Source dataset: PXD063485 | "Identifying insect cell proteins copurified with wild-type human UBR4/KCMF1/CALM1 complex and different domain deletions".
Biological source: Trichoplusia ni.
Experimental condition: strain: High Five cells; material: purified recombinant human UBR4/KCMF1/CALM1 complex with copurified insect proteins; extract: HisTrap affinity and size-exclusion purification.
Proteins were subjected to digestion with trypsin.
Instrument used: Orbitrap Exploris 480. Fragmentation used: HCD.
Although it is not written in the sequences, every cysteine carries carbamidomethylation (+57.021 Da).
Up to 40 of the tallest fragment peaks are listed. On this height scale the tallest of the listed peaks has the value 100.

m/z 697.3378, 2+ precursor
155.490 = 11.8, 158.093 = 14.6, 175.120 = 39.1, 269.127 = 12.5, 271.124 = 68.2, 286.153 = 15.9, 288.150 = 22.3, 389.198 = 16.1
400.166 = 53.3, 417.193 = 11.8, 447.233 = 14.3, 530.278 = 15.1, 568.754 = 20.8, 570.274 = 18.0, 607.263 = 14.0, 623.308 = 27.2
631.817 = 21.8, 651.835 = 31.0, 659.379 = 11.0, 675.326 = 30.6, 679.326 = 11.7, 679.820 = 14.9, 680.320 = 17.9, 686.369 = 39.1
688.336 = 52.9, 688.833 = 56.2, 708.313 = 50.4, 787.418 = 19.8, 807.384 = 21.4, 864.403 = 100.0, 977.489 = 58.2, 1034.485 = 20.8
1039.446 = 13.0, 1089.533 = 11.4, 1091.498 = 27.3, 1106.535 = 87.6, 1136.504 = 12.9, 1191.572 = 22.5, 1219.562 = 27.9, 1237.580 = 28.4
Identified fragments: 175.120 -> y1 +R | 447.233 -> y4 +SGQ | 607.263 -> y5 +C | 708.313 -> y6 +T | 807.384 -> y7 +V | 864.403 -> y8 +G | 977.489 -> y9 +I | 1106.535 -> y10 +E | 631.817 -> y11++ +R | 288.150 -> b2 +MR | 417.193 -> b3 +E | 530.278 -> b4 +I | 686.369 -> b6 +GV | 787.418 -> b7 +T | 1034.485 -> b9 +CS | 1091.498 -> b10 +G | 1219.562 -> b11 +Q | 158.093 -> y1-NH3 | 286.153 -> y2-NH3 | 623.308 -> y11-NH3++ | 271.124 -> b2-NH3 | 400.166 -> b3-NH3 | 570.274 -> b5-NH3 | 389.198 -> a3 | 1191.572 -> a11 | 688.336 -> prec-H2O++ | 688.833 -> prec-NH3++
Sequence: MREIGVTCSGQR
Conf.: confident
Elemental formula: C54H96N20O19S2
Error: +0.6 ppm
Bond coverage: 11 of 11
Protein: Histone deacetylase complex subunit SAP18 (LOC113498124, A0A7E5W004)
Location: 101-112
Neutral mass: 1392.661 Da
Residues the ladder does not order: none